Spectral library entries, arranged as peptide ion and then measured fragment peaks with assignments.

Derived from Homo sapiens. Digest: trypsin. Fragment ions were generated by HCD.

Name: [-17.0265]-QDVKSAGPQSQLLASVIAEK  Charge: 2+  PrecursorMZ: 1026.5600
(120.082 3)
(129.104 100) (y1-18)
(130.087 6) (y1-17)
(136.077 4)
(147.114 27) (y1)
(167.083 6)
(173.057 4)
(184.109 4)
(185.131 4) (int. LA)
(195.079 3)
(207.115 3)
(212.105 27)
(213.088 5)
(217.136 4)
(224.141 3)
(226.121 4) (int. PQ)
(228.172 6) (int. VK)
(240.136 7)
(255.022 3)
(258.146 19) (y2-18)
(274.190 43)
(276.158 27) (y2)
(284.011 5)
(299.173 3)
(313.028 5)
(344.195 7) (int. KSAG)
(347.195 68) (y3)
(454.234 13) (b4)
(454.978 3)
(456.229 5)
(460.225 4)
(460.280 39) (y4)
(479.978 5)
(496.993 4)
(505.245 15)
(518.179 5)
(523.251 7) (b5-18)
(525.266 3)
(541.031 4)
(541.267 38) (b5)
(559.350 12) (y5)
(584.308 7) (a6)
(594.293 16) (b6-18)
(602.811 4) (b12-18^2)
(611.813 29) (b12^2)
(612.308 56) (b6)
(646.380 36) (y6)
(651.320 4) (b7-18)
(652.748 4)
(668.357 27) (b13^2)
(669.330 17) (b7)
(692.398 5) (y13^2)
(696.364 4)
(703.876 13) (b14^2)
(717.421 44) (y7)
(738.387 15) (b15-18^2)
(739.375 3)
(747.390 4) (b15^2)
(784.411 6)
(787.916 19) (b16-18^2)
(795.444 5)
(799.944 4) (y16^2)
(809.446 6)
(830.509 28) (y8)
(863.997 14) (y17^2)
(864.481 17)
(894.433 6) (b9)
(913.533 54) (y18^2)
(923.768 5)
(927.960 31)
(939.500 5)
(943.589 15) (y9)
(1017.560 28) (precursor-18^2)
(1018.049 36) (precursor-17^2)
(1033.520 19)
(1034.015 35)
(1071.655 11) (y10)
(1109.543 6) (b11)
(1158.683 19) (y11)
(1160.568 4)
(1163.208 6)
(1222.620 17) (b12)
(1223.642 5)
(1282.637 18)
(1335.714 13) (b13)
(1383.801 46) (y13)
(1406.729 10) (b14)
(1407.761 4)
(1421.580 7)
(1440.822 65) (y14)
(1475.757 15) (b15-18)
(1493.767 5) (b15)
(1511.849 25) (y15)
(1592.844 14) (b16)
(1598.894 32) (y16)
(1600.875 5)
(1705.935 14) (b17)
(1776.998 4)
(1906.045 4)
(2109.731 4)
Assignment confidence: 99%

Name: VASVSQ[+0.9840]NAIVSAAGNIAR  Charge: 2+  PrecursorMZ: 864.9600
(120.081 7)
(129.102 6)
(147.113 7)
(171.113 9) (b2)
(173.128 4)
(175.119 12) (y1)
(183.185 4)
(199.180 8)
(211.180 10)
(227.175 12)
(239.176 7)
(240.134 20) (b3-18)
(246.155 7) (y2)
(258.144 17) (b3)
(339.202 10) (b4-18)
(340.258 7)
(357.210 4) (b4)
(402.162 7) (int. SQ[+0.9840]NA)
(428.286 18)
(438.194 4)
(462.284 12)
(503.323 4)
(530.306 15) (y5)
(555.271 3) (b6-18)
(570.251 7)
(601.343 15) (y6)
(642.390 11)
(646.319 3)
(652.303 3)
(672.381 22) (y7)
(673.376 6)
(677.414 3)
(677.917 4)
(723.331 3)
(740.356 7) (b8-18)
(741.345 7) (b8-17)
(758.368 15) (b8)
(759.406 73) (y8)
(770.452 4)
(813.026 4)
(824.916 29)
(826.651 3)
(831.798 6)
(837.789 3)
(839.286 6)
(839.477 7)
(847.251 7)
(847.447 9)
(849.397 8)
(850.002 4)
(851.436 5)
(853.453 8) (b9-18)
(858.477 100) (y9)
(869.656 8)
(871.456 6) (b9)
(885.848 6)
(886.647 6)
(887.324 9)
(887.548 6)
(896.462 11)
(898.662 9)
(908.434 8)
(913.542 22)
(922.972 4)
(930.515 3)
(933.004 9)
(933.402 8)
(935.952 5)
(936.140 6)
(943.462 7)
(944.710 8)
(947.598 7)
(954.518 6)
(959.124 8)
(963.023 7)
(971.561 64) (y10)
(981.153 5)
(999.048 3)
(1026.559 4)
(1032.725 4)
(1042.600 26) (y11)
(1067.594 6)
(1101.594 4)
(1113.595 19)
(1132.545 7)
(1156.643 33) (y12)
(1216.625 10)
(1217.623 10)
(1219.585 10)
(1226.686 10)
(1230.656 3)
(1268.655 4) (y13-17)
(1273.657 4)
(1285.670 27) (y13)
(1290.630 7)
(1355.678 4) (y14-17)
(1372.711 48) (y14)
(1389.726 7)
(1491.686 7)
(1492.680 8)
Assignment confidence: 99%